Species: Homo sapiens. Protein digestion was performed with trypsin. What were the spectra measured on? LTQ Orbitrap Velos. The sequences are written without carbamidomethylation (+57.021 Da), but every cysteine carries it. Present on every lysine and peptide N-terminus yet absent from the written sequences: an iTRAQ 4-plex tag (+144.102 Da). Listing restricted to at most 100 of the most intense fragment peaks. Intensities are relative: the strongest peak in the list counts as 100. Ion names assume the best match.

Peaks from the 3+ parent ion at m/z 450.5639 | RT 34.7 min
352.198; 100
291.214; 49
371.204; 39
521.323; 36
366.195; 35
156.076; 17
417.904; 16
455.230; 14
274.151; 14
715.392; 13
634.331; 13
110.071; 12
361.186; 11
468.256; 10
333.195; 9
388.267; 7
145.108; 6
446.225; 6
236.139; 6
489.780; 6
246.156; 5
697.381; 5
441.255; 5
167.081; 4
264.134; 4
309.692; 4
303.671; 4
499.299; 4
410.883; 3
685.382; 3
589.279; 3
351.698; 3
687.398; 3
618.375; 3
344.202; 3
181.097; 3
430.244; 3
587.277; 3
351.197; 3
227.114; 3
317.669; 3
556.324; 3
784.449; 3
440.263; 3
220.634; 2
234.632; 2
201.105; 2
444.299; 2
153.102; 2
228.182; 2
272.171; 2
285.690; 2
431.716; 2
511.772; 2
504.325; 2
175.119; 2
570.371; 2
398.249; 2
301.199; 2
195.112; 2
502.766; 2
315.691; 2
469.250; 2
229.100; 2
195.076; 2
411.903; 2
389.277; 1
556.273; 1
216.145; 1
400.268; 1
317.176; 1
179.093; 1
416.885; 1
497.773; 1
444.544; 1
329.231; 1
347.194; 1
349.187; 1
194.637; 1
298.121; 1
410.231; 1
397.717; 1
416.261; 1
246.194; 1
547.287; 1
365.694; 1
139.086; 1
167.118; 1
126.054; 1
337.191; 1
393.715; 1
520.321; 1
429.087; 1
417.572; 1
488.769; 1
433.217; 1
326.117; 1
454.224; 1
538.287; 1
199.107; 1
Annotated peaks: [(291.21, "y(1) +K"), (521.32, "y(3) +MV"), (618.38, "y(4) +P"), (309.69, "y(4)^2+"), (274.15, "b(1) +E"), (371.20, "b(2) +P"), (468.26, "b(3) +P"), (687.40, "y(5)-98"), (344.20, "y(5)-98^2+"), (784.45, "y(6)-98"), (441.26, "y(7)-98^2+"), (489.78, "y(8)-98^2+"), (634.33, "b(5)-98"), (246.16, "a(1)"), (440.26, "a(3)"), (417.90, "precursor-98^3+"), (145.11, "cleaved tag")]
Possible peptides:
* EPPPS(+79.97)PMVK: high
Error: -0.5 ppm
Share of listed intensity explained: 37%
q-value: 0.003
Neutral mass: 1348.670 Da
Stretches of unproven order: P4-S5, M7-V8